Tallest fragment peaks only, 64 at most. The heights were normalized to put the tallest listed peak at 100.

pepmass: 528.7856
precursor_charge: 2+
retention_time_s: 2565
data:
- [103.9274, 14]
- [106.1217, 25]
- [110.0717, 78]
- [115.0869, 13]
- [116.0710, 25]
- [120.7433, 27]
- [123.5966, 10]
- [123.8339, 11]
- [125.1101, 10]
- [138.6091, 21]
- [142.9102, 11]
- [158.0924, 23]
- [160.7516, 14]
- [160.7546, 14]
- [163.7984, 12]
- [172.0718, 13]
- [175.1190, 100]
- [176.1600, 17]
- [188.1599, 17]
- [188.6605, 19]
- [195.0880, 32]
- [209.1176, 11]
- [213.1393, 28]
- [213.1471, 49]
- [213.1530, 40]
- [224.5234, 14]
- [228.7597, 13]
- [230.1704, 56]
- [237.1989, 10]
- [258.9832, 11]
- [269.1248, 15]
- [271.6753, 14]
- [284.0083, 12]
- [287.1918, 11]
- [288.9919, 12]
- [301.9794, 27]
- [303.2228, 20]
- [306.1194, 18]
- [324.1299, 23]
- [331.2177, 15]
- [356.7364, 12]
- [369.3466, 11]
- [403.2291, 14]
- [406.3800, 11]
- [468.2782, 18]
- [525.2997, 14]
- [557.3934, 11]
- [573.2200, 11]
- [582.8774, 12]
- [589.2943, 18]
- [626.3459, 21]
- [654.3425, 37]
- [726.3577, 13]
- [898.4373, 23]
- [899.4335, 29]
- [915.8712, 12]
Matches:
1) [+229.1629]-THGEVER, 0.98
Modifications: a TMT 6/10/11-plex tag on the N-terminus
Precursor mass error: +0.4 ppm
Backbone bonds with an ion: 5 of 6
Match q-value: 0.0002
Neutral mass: 1055.557 Da
Identified fragments:
110.0717 Imm-H
158.0924 y(1)-NH3
175.1190 y(1)
230.1704 whole tag
303.2228 a(1)
306.1194 int. HGE-H2O
324.1299 int. HGE
331.2177 b(1)
403.2291 y(3)
468.2782 b(2)
525.2997 b(3)
589.2943 y(5)
626.3459 a(4)
654.3425 b(4)
726.3577 y(6)

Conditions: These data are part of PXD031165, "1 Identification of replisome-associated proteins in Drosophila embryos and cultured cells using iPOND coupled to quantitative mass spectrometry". Derived from Drosophila melanogaster. iPOND (isolation of proteins on nascent DNA) coupled to TMT quantitative proteomics was used to identify replication fork-associated proteins in post-MZT Drosophila embryos and cultured S2 cells. EdU pulse-labelled samples were compared with thymidine chase controls across biological replicates multiplexed in one TMT experiment per system. Sample details: material: whole embryos; time: 3-5 h after egg laying (post-MZT); extract: iPOND streptavidin pull-down of EdU-labelled nascent chromatin; multiplexed conditions: EdU pulse and thymidine chase replicates. Proteolysis: trypsin. The peptide ions were fragmented by HCD.